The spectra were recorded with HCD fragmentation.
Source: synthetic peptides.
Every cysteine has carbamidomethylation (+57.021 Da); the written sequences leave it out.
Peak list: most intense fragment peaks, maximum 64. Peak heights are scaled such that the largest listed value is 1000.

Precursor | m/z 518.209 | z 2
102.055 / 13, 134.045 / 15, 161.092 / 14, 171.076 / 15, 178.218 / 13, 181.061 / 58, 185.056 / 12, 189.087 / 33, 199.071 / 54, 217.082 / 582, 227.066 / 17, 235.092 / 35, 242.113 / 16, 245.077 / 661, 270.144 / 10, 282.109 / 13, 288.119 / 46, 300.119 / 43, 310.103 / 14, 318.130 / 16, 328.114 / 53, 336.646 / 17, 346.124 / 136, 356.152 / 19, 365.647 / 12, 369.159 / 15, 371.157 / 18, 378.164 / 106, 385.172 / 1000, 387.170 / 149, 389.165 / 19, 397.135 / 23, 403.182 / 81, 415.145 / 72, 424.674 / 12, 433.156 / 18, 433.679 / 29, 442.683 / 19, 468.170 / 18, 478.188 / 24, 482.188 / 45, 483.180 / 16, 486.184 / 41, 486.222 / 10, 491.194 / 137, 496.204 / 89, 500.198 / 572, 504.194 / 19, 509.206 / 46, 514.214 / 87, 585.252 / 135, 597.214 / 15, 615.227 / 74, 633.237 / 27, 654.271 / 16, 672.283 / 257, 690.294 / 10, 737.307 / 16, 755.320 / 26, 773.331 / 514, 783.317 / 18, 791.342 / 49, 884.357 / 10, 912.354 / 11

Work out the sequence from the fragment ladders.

Precursor at m/z 518.209 and 2+, hence neutral mass 1034.403 Da.

y ladder as read from the C-terminus, with water plus a proton (19.018) as the base:
y1 134.045: +115.027 = D
y2 235.092: +101.047 = T
y4 403.182: +168.090 = tentatively A + P, order unknown
y(n) 690.294: +287.112 = tentatively T + W, order unknown
y(n) 791.342: +101.048 = T
The whole peptide (MH+) lies 244.07 above the last y ion, matching tentatively D + E, or M(+15.99) + P, order unknown

In the b series, reading runs from the N-terminus and begins at a proton (1.007):
b2 245.077: +244.070 = tentatively D + E, or M(+15.99) + P, order unknown
b3 346.124: +101.047 = T
b4 433.156: +87.032 = S
b5 504.194: +71.038 = A
b6 633.237: +129.043 = E

Together the steps give (244.070 Da)TSAE(168.090 Da)TD, with each open stretch written as its mass.

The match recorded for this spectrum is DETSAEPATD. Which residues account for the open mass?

244.070 = DE (calculated 244.070)
168.090 = PA (calculated 168.090)
The peptide's calculated mass is 1034.404 Da.

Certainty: 0.99
Marked peaks:
y4-H2O	385.172
b2	245.077
a2	217.082
y8-H2O	773.331
y7-H2O	672.283
b3	346.124
y6-H2O	585.252
y5-H2O	514.214
y4	403.182
b6-H2O	615.227
b4-H2O	415.145
b3-H2O	328.114
y8	791.342
precursor-H2O²⁺	509.206
y3-H2O	288.119
b5-H2O	486.184
y2	235.092
internal TS	189.087
b6	633.237
b5	504.194
internal ETSA	389.165
b8-H2O	783.317
b4	433.156
b2-H2O	227.066
a3	318.130
internal TS-H2O	171.076
y1	134.045
internal TS-CO	161.092
E immonium	102.055
y7	690.294
b9-H2O	884.357
internal PAT	270.144